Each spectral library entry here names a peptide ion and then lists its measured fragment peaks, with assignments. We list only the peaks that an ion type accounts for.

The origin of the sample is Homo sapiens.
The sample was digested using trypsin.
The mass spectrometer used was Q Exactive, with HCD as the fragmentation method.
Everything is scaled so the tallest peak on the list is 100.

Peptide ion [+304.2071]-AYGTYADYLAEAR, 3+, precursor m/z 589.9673
<pre>
102.055; 2 "immonium E"
112.087; 2 "immonium R-17"
136.076; 100 "immonium Y"
141.066; 2 "int GT-18"
157.133; 1 "int LA-28"
158.092; 6 "y(1)-17"
159.076; 1 "int GT"
173.092; 2 "int AE-28"
175.119; 13 "y(1)"
185.128; 2 "int LA"
201.087; 4 "int AE"
207.113; 3 "int YA-28"
229.129; 6 "y(2)-17"
235.108; 2 "int YA"
246.156; 20 "y(2)"
249.160; 3 "int YL-28"
251.102; 6 "int DY-28"
277.155; 2 "int YL"
279.097; 4 "int DY"
305.214; 4 "tag ion"
314.171; 1 "int LAE"
348.257; 5 "a(1)"
350.134; 5 "int YAD"
358.172; 1 "y(3)-17"
375.198; 4 "y(3)"
376.251; 21 "b(1)"
392.181; 3 "int DYL"
429.209; 2 "y(4)-17"
446.236; 17 "y(4)"
463.219; 2 "int ADYL"
511.319; 2 "a(2)"
539.315; 10 "b(2)"
559.320; 14 "y(5)"
596.336; 15 "b(3)"
669.389; 6 "a(4)"
679.373; 17 "b(4)-18"
697.384; 20 "b(4)"
722.383; 13 "y(6)"
832.452; 1 "a(5)"
837.410; 11 "y(7)"
860.447; 3 "b(5)"
908.447; 8 "y(8)"
1046.511; 5 "b(7)"
1071.507; 1 "y(9)"
</pre>
P(correct): 99%

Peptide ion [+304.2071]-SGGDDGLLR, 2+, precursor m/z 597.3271
<pre>
112.087; 10 "immonium R-17"
158.092; 23 "y(1)-17"
171.113; 5 "int GL"
175.119; 94 "y(1)"
271.176; 19 "y(2)-17"
288.203; 51 "y(2)"
305.214; 26 "tag ion"
392.246; 8 "b(1)"
441.282; 4 "y(4)-17"
458.308; 100 "y(4)"
573.335; 40 "y(5)"
621.315; 9 "b(4)"
736.343; 11 "b(5)"
793.364; 21 "b(6)"
802.406; 4 "y(8)"
878.455; 5 "a(7)"
906.448; 8 "b(7)"
</pre>
P(correct): 99%

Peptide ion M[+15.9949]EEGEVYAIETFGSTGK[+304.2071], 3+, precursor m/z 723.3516
<pre>
102.055; 18 "immonium E"
120.081; 100 "immonium F"
136.076; 46 "immonium Y"
157.133; 9 "int AI-28"
185.128; 6 "int AI"
187.071; 9 "int EG"
205.097; 7 "int FG"
213.087; 24 "b(2)-64"
215.139; 5 "int IE-28"
221.128; 24 "int TF-28"
235.108; 6 "int YA"
243.134; 10 "int IE"
249.090; 9 "a(2)"
249.123; 9 "int TF"
259.075; 9 "b(2)-18"
263.139; 7 "int VY"
277.085; 21 "b(2)"
286.140; 7 "int GEV"
298.103; 6 "int EEG-18"
305.214; 16 "tag ion"
316.114; 8 "int EEG"
342.128; 8 "b(3)-64"
406.128; 19 "b(3)"
451.320; 43 "y(1)"
463.149; 6 "b(4)"
508.341; 86 "y(2)"
592.192; 14 "b(5)"
609.389; 29 "y(3)"
627.262; 6 "b(6)-64"
663.267; 5 "a(6)"
691.260; 22 "b(6)"
696.421; 15 "y(4)"
735.433; 6 "y(5)-18"
753.442; 37 "y(5)"
790.325; 5 "b(7)-64"
854.322; 13 "b(7)"
861.362; 8 "b(8)-64"
900.512; 8 "y(6)"
925.360; 20 "b(8)"
</pre>
P(correct): 99%